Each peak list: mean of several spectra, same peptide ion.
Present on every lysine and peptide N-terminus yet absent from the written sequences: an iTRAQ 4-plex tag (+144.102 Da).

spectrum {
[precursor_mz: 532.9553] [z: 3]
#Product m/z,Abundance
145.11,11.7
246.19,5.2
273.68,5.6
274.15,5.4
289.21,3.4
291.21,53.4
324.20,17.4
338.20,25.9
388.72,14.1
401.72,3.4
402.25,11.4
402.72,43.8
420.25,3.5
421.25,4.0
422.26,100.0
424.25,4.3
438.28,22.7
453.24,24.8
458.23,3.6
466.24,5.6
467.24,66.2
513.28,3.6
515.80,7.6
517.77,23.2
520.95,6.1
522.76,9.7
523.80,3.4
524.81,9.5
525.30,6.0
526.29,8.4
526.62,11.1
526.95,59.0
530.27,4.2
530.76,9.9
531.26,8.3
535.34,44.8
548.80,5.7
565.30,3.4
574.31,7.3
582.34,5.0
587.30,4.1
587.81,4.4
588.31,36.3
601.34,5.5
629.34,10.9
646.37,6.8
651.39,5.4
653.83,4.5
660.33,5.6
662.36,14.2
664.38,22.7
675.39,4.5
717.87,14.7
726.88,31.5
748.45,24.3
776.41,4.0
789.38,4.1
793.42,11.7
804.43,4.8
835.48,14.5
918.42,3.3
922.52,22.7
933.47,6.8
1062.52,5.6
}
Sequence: EKEEEEIMK
How sure: 99%
Could also be: -
PTMs: only the fixed ones
Chemical formula: C60[13C]9H117N14[15N]3O23S
Cleavages seen: 8 of 8
Peak labels:
* 422.26 = y2
* 467.24 = b5²⁺
* 526.95 = prec-H2O³⁺
* 291.21 = y1
* 535.34 = y3
* 402.72 = b4²⁺
* 588.31 = b7²⁺
* 338.20 = b3²⁺
* 664.38 = y4
* 662.36 = y8²⁺
* 145.11 = whole tag
* 793.42 = y5
* 402.25 = int(KE)
* 522.76 = b6-H2O²⁺
* 646.37 = y4-H2O
* 933.47 = b5
* 273.68 = b2²⁺
* 660.33 = int(KEEE)
* 1062.52 = b6
* 274.15 = b1
* 804.43 = b4
* 653.83 = b8²⁺
* 675.39 = b3
* 458.23 = b5-H2O²⁺

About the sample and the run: The sample under study is from Plasmodium falciparum. Dissociation method: HCD.